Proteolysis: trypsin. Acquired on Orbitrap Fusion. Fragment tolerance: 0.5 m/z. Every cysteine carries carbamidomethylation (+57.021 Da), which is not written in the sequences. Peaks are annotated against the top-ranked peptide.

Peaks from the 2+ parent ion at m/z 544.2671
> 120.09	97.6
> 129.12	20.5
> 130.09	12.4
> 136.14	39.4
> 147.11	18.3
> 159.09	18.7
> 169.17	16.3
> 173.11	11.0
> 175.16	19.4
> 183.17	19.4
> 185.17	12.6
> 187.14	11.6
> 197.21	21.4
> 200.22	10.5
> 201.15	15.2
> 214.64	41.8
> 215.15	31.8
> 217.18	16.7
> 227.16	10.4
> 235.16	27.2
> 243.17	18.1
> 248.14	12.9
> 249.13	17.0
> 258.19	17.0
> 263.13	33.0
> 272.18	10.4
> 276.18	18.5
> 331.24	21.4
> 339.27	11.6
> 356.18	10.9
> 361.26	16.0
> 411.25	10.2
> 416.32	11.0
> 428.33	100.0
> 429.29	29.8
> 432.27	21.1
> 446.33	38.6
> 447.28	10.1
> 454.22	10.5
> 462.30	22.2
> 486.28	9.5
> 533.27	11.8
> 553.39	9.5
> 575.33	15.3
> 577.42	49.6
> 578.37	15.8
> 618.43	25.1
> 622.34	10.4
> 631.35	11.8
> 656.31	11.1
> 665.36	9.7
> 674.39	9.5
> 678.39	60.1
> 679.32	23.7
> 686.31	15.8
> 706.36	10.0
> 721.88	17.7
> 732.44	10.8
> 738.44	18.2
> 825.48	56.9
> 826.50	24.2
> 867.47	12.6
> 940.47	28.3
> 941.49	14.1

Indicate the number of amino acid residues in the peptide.
9 residues long.

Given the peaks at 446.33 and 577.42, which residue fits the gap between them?
Delta = 131.09; match: methionine (M) (residue mass 131.04).

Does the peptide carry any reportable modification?
No, nothing to report.

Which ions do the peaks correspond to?
y1 (175.16), y2 (276.18), y4 (446.33), y5 (577.42), y6 (678.39), y7 (825.48), y8 (940.47), b2 (263.13), y2-18 (258.19), a2 (235.16), y4 13C (447.28), y5 13C (578.37), y6 13C (679.32), y7 13C (826.50), y8 13C (941.49)

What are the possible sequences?
FDFTMGLTR 0.99

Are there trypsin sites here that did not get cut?
None were missed.

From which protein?
Histidine--tRNA ligase (Nmar_0236, A9A304), residues 75 to 83.

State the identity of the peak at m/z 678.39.
mz=678.39; ion=y6; description=the last 6 residues (TMGLTR), charge 1+